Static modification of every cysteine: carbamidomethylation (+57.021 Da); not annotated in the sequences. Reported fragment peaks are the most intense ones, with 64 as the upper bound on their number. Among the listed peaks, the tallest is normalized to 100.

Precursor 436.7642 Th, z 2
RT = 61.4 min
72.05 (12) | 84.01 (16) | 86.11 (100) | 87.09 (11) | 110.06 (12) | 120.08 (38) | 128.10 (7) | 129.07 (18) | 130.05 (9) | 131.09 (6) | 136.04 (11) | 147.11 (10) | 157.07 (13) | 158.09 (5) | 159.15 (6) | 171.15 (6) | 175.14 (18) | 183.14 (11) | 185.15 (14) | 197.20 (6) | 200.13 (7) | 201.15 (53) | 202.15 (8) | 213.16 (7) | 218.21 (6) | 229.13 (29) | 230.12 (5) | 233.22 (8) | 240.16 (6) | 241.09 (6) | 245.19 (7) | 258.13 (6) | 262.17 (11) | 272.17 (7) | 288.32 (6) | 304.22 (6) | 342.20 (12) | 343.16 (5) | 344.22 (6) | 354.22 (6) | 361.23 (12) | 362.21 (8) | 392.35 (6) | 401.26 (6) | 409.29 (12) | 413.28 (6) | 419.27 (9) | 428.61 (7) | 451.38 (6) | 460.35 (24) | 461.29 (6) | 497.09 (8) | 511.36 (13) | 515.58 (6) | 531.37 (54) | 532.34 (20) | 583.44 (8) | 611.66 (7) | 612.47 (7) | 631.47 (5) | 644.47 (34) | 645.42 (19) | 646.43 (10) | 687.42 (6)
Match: DLLAVVSR, confident, 99%
Theoretical neutral mass: 871.5127 Da | Mass error: +1.3 ppm | Matched intensity: 53% | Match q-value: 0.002 | Measured neutral mass: 871.514 Da | Order not fixed by the main ion series: D1-L2
Interpreted peaks: 86.11 imm(L/I); 531.37 y5; 201.15 a2; 644.47 y6; 229.13 b2; 460.35 y4; 532.34 y5 M+1; 645.42 y6 M+1; 175.14 y1; 157.07 y1-H2O; 72.05 imm(V); 361.23 y3; 342.20 b3; 262.17 y2; 583.44 a6; 245.19 y2-NH3; 461.29 y4 M+1; 344.22 y3-NH3; 413.28 b4

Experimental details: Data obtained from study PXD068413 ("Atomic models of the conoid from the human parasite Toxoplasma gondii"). Taxon: Toxoplasma gondii. The peptides come from proteins digested with trypsin. Instrument used: Orbitrap Eclipse. The fragment scans are low resolution (about ±0.5 m/z).